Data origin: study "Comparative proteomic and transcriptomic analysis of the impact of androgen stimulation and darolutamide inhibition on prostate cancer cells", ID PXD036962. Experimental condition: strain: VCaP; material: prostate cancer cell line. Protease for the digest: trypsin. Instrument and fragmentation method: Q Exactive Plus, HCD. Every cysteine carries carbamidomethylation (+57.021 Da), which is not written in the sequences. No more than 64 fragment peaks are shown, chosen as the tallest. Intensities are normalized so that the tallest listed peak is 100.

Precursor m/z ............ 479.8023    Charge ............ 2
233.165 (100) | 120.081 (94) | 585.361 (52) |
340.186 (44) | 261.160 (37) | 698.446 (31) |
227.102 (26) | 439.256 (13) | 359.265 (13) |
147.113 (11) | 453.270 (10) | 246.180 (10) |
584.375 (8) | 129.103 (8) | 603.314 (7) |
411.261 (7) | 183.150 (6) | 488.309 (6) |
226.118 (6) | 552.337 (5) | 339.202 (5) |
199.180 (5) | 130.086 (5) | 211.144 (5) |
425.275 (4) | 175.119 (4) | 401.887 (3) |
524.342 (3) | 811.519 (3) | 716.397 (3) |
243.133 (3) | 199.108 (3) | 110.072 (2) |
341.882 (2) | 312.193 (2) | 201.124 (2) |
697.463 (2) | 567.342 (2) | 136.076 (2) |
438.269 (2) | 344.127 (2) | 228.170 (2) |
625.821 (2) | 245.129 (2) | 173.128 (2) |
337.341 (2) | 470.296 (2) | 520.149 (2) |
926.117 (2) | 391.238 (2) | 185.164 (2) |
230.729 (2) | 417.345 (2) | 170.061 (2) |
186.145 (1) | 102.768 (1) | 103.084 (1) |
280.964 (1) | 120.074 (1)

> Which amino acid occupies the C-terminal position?
Lysine, symbol K.

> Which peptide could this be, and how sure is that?
FIIPQ(deam)IVK
Conf.: 0.99

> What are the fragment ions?
120.081 imm(F), 129.103 y_1-H2O, 130.086 y_1-NH3, 147.113 y_1, 183.150 internal IP-CO, 199.108 internal PQ(deam)-CO, 211.144 internal IP, 227.102 internal PQ(deam), 228.170 y_2-H2O, 233.165 a_2, 243.133 internal Q(deam)I, 246.180 y_2, 261.160 b_2, 340.186 internal IPQ(deam), 359.265 y_3, 439.256 internal PQ(deam)IV, 453.270 internal IIPQ(deam), 470.296 y_4-H2O, 488.309 y_4, 585.361 y_5, 698.446 y_6

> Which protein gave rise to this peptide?
L-lactate dehydrogenase B chain (LDHB, P07195), residues 120 to 127.

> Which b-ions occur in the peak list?
b2.